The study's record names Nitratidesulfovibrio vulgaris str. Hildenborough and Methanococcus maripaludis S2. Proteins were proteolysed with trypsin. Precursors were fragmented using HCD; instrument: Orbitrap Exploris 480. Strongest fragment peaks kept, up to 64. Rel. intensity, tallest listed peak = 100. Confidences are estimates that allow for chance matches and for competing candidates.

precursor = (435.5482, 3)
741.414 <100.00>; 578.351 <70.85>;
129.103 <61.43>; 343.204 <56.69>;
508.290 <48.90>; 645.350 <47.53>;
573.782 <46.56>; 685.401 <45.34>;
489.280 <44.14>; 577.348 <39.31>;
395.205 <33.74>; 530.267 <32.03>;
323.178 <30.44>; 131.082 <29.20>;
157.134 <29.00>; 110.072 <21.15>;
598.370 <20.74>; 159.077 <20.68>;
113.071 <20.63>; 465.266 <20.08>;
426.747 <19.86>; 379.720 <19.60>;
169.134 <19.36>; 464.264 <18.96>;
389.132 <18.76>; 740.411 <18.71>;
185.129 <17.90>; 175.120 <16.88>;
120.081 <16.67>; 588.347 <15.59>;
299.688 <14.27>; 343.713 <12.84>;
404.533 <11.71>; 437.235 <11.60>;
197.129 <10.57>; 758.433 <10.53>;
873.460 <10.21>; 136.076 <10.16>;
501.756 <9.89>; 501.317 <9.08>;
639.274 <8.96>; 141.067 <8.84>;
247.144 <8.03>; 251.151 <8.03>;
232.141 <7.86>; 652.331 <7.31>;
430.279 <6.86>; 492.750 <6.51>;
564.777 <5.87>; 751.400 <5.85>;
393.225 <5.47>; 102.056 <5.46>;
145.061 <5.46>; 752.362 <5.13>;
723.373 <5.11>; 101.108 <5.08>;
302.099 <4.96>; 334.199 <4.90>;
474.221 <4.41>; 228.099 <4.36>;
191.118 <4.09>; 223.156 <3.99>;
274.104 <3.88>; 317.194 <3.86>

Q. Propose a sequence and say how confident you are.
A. GTSGEDIHIYGR [0.99]

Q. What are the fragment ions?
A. 175.120 -> y1, 232.141 -> y2, 395.205 -> y3, 508.290 -> y4, 645.350 -> y5, 323.178 -> y5^2+, 758.433 -> y6, 379.720 -> y6^2+, 873.460 -> y7, 437.235 -> y7^2+, 501.756 -> y8^2+, 530.267 -> y9^2+, 573.782 -> y10^2+, 159.077 -> b2, 741.414 -> y6-17, 492.750 -> y8-18^2+, 564.777 -> y10-18^2+, 141.067 -> b2-18, 228.099 -> b3-18, 131.082 -> a2, 145.061 -> int. SG, 223.156 -> int. IH-28, 251.151 -> int. IH, 274.104 -> int. SGE, 302.099 -> int. GED, 389.132 -> int. SGED, 102.056 -> immonium E, 110.072 -> immonium H, 136.076 -> immonium Y
Probably mixed in: KYLAFAR (2+, m/z 434.76): 393.225 -> y3, 464.264 -> y4, 577.348 -> y5, 740.411 -> y6